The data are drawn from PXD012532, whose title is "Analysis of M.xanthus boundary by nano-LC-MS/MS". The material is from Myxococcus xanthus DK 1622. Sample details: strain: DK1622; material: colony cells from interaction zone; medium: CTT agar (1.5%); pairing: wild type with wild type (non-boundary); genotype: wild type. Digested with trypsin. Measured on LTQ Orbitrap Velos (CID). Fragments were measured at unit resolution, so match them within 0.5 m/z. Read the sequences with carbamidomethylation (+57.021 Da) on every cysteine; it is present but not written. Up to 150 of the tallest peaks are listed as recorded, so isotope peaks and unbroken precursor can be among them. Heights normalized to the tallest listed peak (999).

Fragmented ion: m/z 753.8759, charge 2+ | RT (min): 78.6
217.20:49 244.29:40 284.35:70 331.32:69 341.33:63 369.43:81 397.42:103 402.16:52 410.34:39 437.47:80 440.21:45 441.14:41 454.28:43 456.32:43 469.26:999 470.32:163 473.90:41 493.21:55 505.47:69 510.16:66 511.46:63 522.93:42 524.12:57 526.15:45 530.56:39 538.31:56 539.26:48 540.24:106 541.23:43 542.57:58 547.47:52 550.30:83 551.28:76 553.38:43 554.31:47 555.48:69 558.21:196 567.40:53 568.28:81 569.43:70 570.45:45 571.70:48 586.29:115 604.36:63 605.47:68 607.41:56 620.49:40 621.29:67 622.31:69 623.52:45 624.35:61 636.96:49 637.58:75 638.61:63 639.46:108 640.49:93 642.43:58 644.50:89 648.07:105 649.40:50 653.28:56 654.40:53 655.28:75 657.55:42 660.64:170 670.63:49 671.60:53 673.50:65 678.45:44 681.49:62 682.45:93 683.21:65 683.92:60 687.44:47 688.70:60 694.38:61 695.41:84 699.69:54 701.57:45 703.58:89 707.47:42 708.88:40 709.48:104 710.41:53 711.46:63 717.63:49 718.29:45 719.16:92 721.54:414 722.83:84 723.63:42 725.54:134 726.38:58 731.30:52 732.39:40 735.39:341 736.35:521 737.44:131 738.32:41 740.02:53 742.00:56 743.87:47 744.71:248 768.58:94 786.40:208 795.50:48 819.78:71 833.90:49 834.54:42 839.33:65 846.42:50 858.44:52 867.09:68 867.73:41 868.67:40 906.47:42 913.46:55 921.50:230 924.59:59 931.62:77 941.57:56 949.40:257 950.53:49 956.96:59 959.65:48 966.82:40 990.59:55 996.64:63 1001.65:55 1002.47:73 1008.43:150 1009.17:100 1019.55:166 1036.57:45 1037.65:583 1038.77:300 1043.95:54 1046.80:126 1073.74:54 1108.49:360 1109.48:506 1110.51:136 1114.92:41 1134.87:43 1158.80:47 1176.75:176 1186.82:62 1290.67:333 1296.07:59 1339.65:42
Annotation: y2 +PT at 217.20; y6 at 721.54; y7 +I at 834.54; y8 +S at 921.50; b6 at 586.29; b8 +SI at 786.40; b9 +Y at 949.40; b11 +NI at 1176.75; b12 +N at 1290.67; y5-H2O at 540.24; b6-H2O at 568.28; b7-H2O at 655.28; y5 or a6 at 558.21; p-H2O++ at 744.71; b9 13C at 950.53
Matches:
* AQESGLSIYNINPT: 0.90
Mods: none; Molecular formula: C65H103N17O24; Precursor mass error: +0.7 ppm; Precursor neutral mass: 1505.737 Da; Order not shown by the fragments: A1-L6, N10-I11, P13-T14